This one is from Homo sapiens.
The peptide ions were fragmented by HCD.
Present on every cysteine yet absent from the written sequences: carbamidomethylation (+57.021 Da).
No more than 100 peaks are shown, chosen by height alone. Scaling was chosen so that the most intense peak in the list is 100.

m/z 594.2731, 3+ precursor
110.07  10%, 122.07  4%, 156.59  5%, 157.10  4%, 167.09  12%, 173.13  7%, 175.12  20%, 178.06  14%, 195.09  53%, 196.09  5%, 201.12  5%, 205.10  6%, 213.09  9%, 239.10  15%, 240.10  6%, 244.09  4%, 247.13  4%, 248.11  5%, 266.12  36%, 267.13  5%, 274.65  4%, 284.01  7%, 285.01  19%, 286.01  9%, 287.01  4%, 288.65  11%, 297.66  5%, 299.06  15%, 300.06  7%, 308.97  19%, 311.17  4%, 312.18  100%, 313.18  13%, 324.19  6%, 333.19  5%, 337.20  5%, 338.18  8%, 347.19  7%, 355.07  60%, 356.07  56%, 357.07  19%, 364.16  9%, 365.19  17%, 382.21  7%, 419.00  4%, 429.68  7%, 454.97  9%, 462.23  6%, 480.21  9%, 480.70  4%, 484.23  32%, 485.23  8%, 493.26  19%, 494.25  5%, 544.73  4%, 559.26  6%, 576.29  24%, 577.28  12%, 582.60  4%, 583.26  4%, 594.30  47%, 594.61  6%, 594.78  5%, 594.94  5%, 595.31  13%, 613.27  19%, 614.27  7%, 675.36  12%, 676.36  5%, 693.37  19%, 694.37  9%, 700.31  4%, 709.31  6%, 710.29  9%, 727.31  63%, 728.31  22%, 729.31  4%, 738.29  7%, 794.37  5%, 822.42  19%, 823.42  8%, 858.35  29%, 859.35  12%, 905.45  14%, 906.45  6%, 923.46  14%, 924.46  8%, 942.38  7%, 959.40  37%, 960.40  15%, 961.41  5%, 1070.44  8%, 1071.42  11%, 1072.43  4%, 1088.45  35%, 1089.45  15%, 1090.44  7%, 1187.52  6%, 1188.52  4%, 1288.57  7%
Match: GHAVQTVETMNEGDHR
Conf.: 0.99
Mods: none
Molecular formula: C71H113N25O27S
Precursor mass error: +0.9 ppm
Bond coverage: 13 of 15
Protein match: Gem-associated protein 6 (GEMIN6, Q8WXD5)
Protein positions: 62-77
Taxon: Homo sapiens
Observed mass: 1779.797 Da
Ions assigned: imm. H (110.07); y2^2+ (156.59); a2 (167.09); internal TV-CO (173.13); y1 (175.12); b2 (195.09); b2 isotope (196.09); internal TV (201.12); y3-H2O^2+ (205.10); internal NE (244.09); b5^2+ (247.13); b3-H2O (248.11); b3 (266.12); b3 isotope (267.13); b6-H2O^2+ (288.65); b6^2+ (297.66); y2 (312.18); y2 isotope (313.18); a4 (337.20); b7-H2O^2+ (338.18); b7^2+ (347.19); y6^2+ (364.16); b4 (365.19); y7^2+ (429.68); b9^2+ (462.23); y8^2+ (480.21); y4 (484.23); y4 isotope (485.23); b5 (493.26); b5 isotope (494.25); y9^2+ (544.73); b6-H2O (576.29); y5 (613.27); y5 isotope (614.27); b7-H2O (675.36); b7-H2O isotope (676.36); b7 (693.37); b7 isotope (694.37); y12-NH3^2+ (700.31); y6-H2O (709.31); y6-NH3 (710.29); y6 (727.31); y6 isotope (728.31); y6 2nd isotope (729.31); b8 (822.42); b8 isotope (823.42); y7 (858.35); y7 isotope (859.35); b9-H2O (905.45); b9-H2O isotope (906.45); b9 (923.46); b9 isotope (924.46); y8-NH3 (942.38); y8 (959.40); y8 isotope (960.40); y8 2nd isotope (961.41); y9-H2O (1070.44); y9-NH3 (1071.42); y9-NH3 isotope (1072.43); y9 (1088.45); y9 isotope (1089.45); y10 (1187.52); y10 isotope (1188.52); y11 (1288.57)